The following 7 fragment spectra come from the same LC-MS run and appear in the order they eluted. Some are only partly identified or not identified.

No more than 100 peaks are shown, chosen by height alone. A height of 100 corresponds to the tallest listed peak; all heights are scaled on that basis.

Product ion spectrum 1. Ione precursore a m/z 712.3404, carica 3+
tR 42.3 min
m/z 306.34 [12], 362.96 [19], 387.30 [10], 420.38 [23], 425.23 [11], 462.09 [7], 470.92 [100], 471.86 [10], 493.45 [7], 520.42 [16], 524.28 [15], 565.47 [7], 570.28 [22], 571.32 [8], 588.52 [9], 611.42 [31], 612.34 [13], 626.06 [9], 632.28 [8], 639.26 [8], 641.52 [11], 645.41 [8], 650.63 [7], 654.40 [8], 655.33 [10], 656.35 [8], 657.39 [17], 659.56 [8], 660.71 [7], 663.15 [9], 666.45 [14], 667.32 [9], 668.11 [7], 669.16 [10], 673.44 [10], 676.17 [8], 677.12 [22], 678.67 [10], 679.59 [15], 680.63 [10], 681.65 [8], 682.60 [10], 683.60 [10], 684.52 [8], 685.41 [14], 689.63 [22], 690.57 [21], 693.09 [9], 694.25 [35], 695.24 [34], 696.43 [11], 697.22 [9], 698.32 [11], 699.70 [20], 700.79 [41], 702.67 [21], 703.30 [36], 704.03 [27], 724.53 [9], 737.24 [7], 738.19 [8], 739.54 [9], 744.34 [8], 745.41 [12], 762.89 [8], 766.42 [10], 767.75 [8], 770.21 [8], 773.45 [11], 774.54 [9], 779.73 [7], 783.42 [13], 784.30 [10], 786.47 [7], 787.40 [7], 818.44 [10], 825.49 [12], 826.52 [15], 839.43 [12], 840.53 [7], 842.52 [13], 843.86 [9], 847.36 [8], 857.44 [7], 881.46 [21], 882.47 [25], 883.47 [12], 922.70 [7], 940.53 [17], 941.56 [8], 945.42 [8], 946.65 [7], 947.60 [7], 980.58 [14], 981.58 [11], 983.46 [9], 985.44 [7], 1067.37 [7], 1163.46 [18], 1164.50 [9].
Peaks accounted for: 387.30: y3 | 524.28: y4 | 611.42: y5 | 724.53: y6 | 839.43: y7 | 940.53: y8 | 470.92: y8^2+ | 783.42: y14^2+ | 847.36: y16^2+ | 570.28: b6 | 657.39: b7 | 744.34: b8 | 945.42: b10 | 762.89: b15^2+ | 425.23: b4-17 | 571.32: b6 13C | 612.34: y5 13C | 840.53: y7 13C | 941.56: y8 13C
Assignment: KPTDGASSSNC[+47.9847]VTDISHLVR
Est. probability: 0.40

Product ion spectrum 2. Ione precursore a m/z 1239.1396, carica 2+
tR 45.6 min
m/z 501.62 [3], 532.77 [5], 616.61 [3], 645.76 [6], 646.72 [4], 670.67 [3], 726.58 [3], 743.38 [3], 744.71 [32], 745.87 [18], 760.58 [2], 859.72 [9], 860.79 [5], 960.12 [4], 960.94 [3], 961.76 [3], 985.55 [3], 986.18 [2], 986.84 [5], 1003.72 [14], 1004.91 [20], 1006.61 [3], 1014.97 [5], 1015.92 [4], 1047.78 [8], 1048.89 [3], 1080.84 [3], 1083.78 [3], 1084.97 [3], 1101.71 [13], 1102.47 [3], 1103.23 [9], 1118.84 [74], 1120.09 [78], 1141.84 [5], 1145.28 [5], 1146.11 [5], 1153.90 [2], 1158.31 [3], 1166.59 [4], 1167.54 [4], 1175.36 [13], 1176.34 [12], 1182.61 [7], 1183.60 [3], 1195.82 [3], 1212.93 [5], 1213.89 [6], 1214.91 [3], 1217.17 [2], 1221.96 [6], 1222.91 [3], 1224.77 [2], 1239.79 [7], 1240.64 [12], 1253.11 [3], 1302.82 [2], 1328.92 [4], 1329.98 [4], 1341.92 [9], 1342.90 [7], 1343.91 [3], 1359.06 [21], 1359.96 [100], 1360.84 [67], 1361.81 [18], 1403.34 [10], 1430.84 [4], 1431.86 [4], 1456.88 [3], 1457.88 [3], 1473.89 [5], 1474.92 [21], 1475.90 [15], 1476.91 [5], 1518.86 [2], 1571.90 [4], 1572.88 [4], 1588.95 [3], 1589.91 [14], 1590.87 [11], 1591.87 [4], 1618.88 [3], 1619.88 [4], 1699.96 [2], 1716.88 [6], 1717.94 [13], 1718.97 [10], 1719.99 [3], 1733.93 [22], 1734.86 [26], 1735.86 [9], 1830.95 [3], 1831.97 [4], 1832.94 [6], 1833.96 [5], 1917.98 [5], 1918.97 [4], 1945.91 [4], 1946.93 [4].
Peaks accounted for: 744.71: y7 | 859.72: y8 | 1047.78: y10 | 1359.96: y13 | 1474.92: y14 | 1589.91: y15 | 1717.94: y16 | 760.58: b7 | 1003.72: b9 | 1118.84: b10 | 1302.82: b12 | 1430.84: b13 | 1618.88: b15 | 1733.93: b16 | 1832.94: b17 | 726.58: y7-18 | 1341.92: y13-18 | 1456.88: y14-18 | 1571.90: y15-18 | 1699.96: y16-18 | 985.55: b9-18 | 1101.71: b10-17 | 1716.88: b16-17 | 745.87: y7 13C | 1048.89: y10 13C | 1360.84: y13 13C | 1431.86: b13 13C | 1475.90: y14 13C | 1590.87: y15 13C | 1718.97: y16 13C | 1734.86: b16 13C | 1833.96: b17 13C
Assignment: NGFIQSLKDDPSQSTN(+0.98)VLGEAKK
Est. probability: 0.90
Monoisotopic mass: 2476.2445 Da; Taxon: Staphylococcus aureus

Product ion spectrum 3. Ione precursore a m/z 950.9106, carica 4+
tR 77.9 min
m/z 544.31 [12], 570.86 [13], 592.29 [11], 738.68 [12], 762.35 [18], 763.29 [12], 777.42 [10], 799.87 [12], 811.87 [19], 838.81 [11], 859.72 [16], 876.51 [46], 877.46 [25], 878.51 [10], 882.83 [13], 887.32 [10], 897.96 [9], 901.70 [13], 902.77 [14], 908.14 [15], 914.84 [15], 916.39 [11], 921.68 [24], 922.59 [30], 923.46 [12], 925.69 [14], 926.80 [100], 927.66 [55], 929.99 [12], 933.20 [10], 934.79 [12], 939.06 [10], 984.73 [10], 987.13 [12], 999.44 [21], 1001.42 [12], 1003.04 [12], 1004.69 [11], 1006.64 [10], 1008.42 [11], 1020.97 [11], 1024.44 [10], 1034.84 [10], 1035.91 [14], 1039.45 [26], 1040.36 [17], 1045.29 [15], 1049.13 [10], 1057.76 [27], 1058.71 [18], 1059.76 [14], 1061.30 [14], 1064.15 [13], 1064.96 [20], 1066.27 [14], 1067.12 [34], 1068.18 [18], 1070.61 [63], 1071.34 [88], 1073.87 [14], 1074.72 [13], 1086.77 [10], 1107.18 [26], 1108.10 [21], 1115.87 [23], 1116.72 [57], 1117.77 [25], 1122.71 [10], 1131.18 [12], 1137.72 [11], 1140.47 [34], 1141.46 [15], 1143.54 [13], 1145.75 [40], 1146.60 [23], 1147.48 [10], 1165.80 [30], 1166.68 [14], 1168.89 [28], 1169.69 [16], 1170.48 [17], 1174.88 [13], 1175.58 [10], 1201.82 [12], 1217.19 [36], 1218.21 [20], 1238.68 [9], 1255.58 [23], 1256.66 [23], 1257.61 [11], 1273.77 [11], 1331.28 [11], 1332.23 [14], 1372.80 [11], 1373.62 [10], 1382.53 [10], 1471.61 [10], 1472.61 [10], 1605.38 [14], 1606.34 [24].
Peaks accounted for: -
Assignment: no peptide assigned

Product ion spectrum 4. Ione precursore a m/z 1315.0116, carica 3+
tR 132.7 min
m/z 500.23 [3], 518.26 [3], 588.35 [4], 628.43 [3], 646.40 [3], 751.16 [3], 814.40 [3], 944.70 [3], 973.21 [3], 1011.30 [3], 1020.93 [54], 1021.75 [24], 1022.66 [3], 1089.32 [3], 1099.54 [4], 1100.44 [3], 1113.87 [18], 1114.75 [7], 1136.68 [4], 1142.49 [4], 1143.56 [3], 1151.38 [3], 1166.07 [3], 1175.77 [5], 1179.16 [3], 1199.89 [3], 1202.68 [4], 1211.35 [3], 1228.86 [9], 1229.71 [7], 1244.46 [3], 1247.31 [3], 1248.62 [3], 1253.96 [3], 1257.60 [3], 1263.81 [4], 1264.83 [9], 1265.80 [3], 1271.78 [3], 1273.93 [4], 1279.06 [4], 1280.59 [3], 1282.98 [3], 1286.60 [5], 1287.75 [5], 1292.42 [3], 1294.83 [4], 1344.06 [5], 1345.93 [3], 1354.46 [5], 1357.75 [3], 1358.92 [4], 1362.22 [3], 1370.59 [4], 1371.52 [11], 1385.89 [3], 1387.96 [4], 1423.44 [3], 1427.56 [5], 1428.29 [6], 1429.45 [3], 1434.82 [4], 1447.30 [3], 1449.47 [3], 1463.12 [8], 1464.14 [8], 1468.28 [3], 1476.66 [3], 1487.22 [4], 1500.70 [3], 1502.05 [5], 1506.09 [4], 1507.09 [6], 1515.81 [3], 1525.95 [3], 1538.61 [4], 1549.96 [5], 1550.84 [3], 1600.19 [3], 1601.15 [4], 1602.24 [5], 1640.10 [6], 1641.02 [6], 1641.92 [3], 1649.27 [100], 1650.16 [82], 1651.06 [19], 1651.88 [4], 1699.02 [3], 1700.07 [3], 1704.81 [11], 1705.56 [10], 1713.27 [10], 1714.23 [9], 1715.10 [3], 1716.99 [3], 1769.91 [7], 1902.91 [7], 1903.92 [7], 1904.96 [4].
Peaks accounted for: 588.35: y4 | 814.40: y6 | 1286.60: y10 | 1500.70: y12 | 1020.93: y17^2+ | 1228.86: y20^2+ | 1549.96: y27^2+ | 1649.27: y29^2+ | 1713.27: y30^2+ | 518.26: b5 | 646.40: b6 | 1202.68: b12 | 1716.99: b17 | 1902.91: b18 | 1704.81: y30-17^2+ | 500.23: b5-18 | 1113.87: y18^2+ or b21-18^2+ | 1903.92: b18 13C
Assignment: STCLLQPTSSALVNATEWPPFVVTLDEVELIHFER isolated at M+1
Est. probability: 0.75
Not ruled out: STCLLQPTSSALVN[+0.9840]ATEWPPFVVTLDEVELIHFER, 0.15
Either deamidation, or the instrument picked a heavier isotope.
Taxon: Homo sapiens

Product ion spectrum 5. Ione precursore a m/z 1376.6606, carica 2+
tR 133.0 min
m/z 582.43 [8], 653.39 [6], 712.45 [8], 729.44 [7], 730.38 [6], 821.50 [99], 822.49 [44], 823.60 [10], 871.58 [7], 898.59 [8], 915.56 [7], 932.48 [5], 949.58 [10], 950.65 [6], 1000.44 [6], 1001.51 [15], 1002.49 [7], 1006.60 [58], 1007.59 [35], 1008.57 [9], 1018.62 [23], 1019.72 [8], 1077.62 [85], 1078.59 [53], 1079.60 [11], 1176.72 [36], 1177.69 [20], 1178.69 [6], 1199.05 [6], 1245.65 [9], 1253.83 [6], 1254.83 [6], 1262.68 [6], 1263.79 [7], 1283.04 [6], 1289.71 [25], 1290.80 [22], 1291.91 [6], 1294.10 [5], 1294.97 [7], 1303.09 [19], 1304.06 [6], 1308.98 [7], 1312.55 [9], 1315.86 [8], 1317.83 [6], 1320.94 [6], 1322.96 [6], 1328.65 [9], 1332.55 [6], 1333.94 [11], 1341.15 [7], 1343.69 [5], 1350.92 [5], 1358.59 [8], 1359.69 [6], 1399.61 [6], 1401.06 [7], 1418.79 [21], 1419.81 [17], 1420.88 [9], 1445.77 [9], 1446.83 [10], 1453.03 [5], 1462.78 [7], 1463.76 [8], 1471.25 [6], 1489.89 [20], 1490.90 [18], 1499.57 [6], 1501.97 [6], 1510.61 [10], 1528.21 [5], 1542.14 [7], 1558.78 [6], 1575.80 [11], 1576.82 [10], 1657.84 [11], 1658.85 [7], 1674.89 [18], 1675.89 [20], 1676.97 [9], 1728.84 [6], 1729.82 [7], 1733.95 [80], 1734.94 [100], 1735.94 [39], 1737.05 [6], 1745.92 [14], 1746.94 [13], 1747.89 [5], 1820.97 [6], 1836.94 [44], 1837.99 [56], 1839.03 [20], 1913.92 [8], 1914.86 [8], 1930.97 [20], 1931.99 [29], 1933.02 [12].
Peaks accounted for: 653.39: y5 | 821.50: y7 | 949.58: y8 | 1006.60: y9 | 1077.62: y10 | 1176.72: y11 | 1289.71: y12 | 1418.79: y13 | 1489.89: y14 | 1733.95: y16 | 1836.94: y17 | 729.44: b6 | 915.56: b7 | 1018.62: b8 | 1262.68: b10 | 1462.78: b12 | 1575.80: b13 | 1674.89: b14 | 1745.92: b15 | 1930.97: b17 | 932.48: y8-17 | 582.43: b5-18 | 712.45: b6-17 | 898.59: b7-17 | 1000.44: b8-18 | 1001.51: b8-17 | 1245.65: b10-17 | 1445.77: b12-17 | 1558.78: b13-17 | 1657.84: b14-17 | 1728.84: b15-17 | 1913.92: b17-17 | 822.49: y7 13C | 950.65: y8 13C | 1002.49: b8-17 13C | 1007.59: y9 13C | 1019.72: b8 13C | 1078.59: y10 13C | 1177.69: y11 13C | 1290.80: y12 13C | 1419.81: y13 13C | 1446.83: b12-17 13C | 1463.76: b12 13C | 1490.90: y14 13C | 1576.82: b13 13C | 1658.85: b14-17 13C | 1675.89: b14 13C | 1729.82: b15-17 13C | 1734.94: y16 13C | 1746.94: b15 13C | 1837.99: y17 13C | 1914.86: b17-17 13C | 1931.99: b17 13C
Assignment: FPQLNEWCPFAELVAGQPAFEVCR isolated at M+1
Est. probability: 0.65
Not ruled out: FPQLN[+0.9840]EWCPFAELVAGQPAFEVCR, 0.15
Either deamidation, or the instrument picked a heavier isotope.
Taxon: Homo sapiens

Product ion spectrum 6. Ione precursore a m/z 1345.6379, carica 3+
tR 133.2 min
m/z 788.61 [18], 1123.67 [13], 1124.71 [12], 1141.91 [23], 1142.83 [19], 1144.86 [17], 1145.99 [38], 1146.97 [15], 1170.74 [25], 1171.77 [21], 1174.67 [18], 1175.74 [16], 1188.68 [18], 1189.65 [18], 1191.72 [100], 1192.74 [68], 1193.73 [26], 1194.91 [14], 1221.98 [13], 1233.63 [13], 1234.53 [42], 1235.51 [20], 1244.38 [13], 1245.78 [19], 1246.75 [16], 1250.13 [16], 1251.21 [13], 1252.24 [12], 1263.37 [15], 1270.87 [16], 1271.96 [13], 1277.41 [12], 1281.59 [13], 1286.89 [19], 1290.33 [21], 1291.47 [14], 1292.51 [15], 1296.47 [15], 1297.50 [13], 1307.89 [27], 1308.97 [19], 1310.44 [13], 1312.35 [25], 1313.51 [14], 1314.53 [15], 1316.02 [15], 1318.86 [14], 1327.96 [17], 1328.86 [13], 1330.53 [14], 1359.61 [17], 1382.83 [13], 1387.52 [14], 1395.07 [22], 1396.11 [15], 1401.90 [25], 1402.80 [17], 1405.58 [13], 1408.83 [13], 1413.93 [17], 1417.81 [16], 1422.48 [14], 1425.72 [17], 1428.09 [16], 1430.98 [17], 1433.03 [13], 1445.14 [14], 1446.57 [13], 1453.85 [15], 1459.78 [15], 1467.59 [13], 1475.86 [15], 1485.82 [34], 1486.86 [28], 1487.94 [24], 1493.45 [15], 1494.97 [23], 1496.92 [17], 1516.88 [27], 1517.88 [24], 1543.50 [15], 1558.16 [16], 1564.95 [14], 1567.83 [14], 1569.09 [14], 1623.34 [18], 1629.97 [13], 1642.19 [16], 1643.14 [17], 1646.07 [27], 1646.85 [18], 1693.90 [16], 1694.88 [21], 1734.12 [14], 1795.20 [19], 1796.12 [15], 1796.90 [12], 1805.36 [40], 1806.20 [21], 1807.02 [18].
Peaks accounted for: 1191.72: y10 | 1401.90: y12 | 1516.88: y13 | 1646.07: y14 | 1170.74: y19^2+ | 1270.87: y21^2+ | 1395.07: y23^2+ | 1494.97: y25^2+ | 1174.67: b10 | 1245.78: b11 | 1564.95: b14 | 1693.90: b15 | 1805.36: b31^2+ | 1485.82: y25-18^2+ | 1475.86: b13-18 | 1175.74: b10 13C | 1192.74: y10 13C | 1246.75: b11 13C | 1402.80: y12 13C | 1517.88: y13 13C | 1694.88: b15 13C
Assignment: QLAIPLYDMEATFAEYEEWSEDPIPESVIQNYNK isolated at M+2
Est. probability: 0.20
Not ruled out: QLAIPLYDMEATFAEYEEWSEDPIPESVIQNYN(+0.98)K isolated at M+1, 0.05
Either deamidation, or the instrument picked a heavier isotope.

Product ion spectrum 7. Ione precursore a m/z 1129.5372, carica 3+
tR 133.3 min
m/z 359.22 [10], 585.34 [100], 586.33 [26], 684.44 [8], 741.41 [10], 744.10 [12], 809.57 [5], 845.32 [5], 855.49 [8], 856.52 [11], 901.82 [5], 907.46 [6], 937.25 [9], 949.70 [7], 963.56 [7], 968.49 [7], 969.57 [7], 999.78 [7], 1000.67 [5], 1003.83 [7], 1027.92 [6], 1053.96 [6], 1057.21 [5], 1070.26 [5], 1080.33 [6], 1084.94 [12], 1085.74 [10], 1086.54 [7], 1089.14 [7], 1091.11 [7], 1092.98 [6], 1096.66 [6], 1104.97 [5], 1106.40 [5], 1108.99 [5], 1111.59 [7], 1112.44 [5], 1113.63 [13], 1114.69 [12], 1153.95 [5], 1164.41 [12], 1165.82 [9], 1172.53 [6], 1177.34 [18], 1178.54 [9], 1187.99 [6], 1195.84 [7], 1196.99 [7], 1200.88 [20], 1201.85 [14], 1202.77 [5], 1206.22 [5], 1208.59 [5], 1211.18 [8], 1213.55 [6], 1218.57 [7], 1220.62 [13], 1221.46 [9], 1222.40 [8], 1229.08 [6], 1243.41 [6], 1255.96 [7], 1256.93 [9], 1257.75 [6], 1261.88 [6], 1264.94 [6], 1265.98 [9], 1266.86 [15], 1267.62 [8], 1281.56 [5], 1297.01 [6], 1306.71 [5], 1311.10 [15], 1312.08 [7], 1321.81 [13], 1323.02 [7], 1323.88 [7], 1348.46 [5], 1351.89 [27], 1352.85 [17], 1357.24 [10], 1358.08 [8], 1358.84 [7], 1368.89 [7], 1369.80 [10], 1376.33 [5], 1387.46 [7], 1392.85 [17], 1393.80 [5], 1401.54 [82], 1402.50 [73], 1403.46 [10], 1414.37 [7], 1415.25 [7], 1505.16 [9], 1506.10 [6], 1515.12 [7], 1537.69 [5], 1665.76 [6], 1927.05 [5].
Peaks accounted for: 359.22: y3 | 585.34: y5 | 684.44: y6 | 741.41: y7 | 855.49: y8 | 968.49: y9 | 1218.57: y11 | 1104.97: y19^2+ | 1177.34: b10 | 1537.69: b13 | 1665.76: b14 | 963.56: b16^2+ | 1027.92: b17^2+ | 1084.94: b18^2+ | 1265.98: b21^2+ | 1351.89: b23^2+ | 1401.54: b24^2+ | 1113.63: y10-18 | 586.33: y5 13C
Assignment: FLVPDMMDDICQEQFLELSYLNGVPEPSR isolated at M+1
Est. probability: 0.90
Taxon: Homo sapiens

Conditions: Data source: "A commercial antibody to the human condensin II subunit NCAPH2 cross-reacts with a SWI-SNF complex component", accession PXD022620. The biological source of the sample is Homo sapiens. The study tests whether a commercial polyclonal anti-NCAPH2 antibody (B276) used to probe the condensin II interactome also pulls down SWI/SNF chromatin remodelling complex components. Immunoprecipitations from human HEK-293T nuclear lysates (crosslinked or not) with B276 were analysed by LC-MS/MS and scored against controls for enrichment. Conditions of this sample: extract: on-bead tryptic digest of immunoprecipitate; method: Orbitrap Fusion Lumos, 50 cm C18 column. The proteins underwent trypsin digestion. Peptides were fragmented with CID. Expect fragment mass errors of up to 0.5 m/z.